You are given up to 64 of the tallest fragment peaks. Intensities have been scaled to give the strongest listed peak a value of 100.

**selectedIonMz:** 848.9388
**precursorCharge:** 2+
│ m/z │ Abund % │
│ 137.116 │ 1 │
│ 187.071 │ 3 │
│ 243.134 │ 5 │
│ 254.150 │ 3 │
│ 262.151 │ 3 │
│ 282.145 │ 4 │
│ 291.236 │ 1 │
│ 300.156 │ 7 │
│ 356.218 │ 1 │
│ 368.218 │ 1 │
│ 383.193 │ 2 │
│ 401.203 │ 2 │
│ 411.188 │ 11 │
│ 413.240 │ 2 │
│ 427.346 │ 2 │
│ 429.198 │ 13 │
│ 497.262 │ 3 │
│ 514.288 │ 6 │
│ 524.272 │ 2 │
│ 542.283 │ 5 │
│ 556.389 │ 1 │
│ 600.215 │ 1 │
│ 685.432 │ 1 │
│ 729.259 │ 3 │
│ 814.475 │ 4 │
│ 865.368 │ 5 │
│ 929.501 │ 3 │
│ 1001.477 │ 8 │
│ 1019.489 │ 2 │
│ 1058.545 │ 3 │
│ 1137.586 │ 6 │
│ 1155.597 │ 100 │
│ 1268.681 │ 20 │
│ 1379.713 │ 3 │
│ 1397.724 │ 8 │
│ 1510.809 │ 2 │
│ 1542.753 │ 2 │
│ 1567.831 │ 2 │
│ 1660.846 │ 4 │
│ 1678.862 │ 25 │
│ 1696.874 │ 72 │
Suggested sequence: EGLELPEDEEEK(+8)K(+8)K(+8), probability 99%
Formula: C53[13C]18H117N11[15N]6O29
Mass error: +0.1 ppm
Explained intensity: 84%
Backbone bonds with an ion: 13 of 13
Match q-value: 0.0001
Order taken from the database: none
Annotation:
1155.597: y9
1696.874: prec
1268.681: y10
429.198: b4
411.188: b4-18
1397.724: y11
300.156: b3
1137.586: y9-18
514.288: a5
542.283: b5
243.134: int LE
282.145: b3-18
814.475: y6
187.071: b2
929.501: y7
1058.545: y8
1379.713: y11-18
729.259: int PEDEEE
1567.831: y13
1510.809: y12
524.272: b5-18
427.346: y3
1542.753: b13
401.203: a4
413.240: int GLEL
356.218: int LEL
556.389: y4
291.236: y2
600.215: int PEDEE
685.432: y5
137.116: y1-18

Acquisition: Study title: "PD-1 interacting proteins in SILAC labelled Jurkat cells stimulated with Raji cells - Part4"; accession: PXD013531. The sample originates from Homo sapiens. Experimental condition: strain: Jurkat T cells with heavy-labelled Raji B cells; material: PD-1-OST affinity-purified complexes from cell lysate; extract: Strep-Tactin affinity purification. The proteins were cleaved with trypsin. Instrument: Orbitrap Fusion Lumos. Fragment peaks have been charge-reduced to 1+ wherever their charge could be determined.